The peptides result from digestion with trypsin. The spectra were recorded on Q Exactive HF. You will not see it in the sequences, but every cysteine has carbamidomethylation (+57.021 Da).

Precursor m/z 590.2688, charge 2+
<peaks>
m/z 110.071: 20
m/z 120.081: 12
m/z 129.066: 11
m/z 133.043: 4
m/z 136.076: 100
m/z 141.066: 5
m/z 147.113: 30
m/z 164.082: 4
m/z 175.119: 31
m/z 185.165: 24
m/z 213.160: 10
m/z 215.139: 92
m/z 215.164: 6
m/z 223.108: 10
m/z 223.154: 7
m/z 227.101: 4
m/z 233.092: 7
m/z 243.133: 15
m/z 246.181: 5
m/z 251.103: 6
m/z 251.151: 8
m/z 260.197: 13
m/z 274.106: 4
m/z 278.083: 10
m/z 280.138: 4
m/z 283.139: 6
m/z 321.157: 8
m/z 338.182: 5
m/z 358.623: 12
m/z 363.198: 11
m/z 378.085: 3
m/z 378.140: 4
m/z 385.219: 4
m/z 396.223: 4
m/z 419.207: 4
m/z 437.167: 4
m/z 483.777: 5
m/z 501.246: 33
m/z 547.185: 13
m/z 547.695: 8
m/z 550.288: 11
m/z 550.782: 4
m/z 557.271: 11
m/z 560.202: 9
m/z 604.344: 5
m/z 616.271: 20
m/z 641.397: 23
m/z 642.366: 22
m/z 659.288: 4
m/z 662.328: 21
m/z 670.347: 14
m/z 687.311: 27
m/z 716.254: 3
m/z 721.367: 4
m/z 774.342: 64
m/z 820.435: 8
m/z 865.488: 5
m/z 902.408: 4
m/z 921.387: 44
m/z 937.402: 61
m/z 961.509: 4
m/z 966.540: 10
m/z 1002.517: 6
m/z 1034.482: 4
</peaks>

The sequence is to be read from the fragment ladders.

The precursor's neutral mass is 1178.523 Da, given m/z 590.2688 and charge 2+.

y series, read from the C-terminus, beginning at water plus a proton (19.018):
y1 175.119: +156.101 = R
y2 338.182: +163.063 = Y
y3 501.246: +163.064 = Y
y4 616.271: +115.025 = D
y5 687.311: +71.040 = A
y6 774.342: +87.031 = S
y7 937.402: +163.060 = Y
What is left from the last y ion to MH+: 242.13 = a gap that may be E + L/I, or K + N (this step gives no order)

Sequence with mass gaps: {242.13}YSADYYR.

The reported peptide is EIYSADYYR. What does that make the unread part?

242.13 Da is EI, whose residues add up to 242.127.
Total: 1178.524 Da calculated, 1178.523 Da from the precursor.

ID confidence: 0.99
Explained peaks: Y immonium (136.076); a2 (215.139); y6 (774.342); y7 (937.402); y3 (501.246); y1 (175.119); y5 (687.311); y4 (616.271); b2 (243.133); int YS-CO (223.108); y2-NH3 (321.157); int YS-H2O (233.092); int YS (251.103); y2 (338.182); int YSAD (437.167)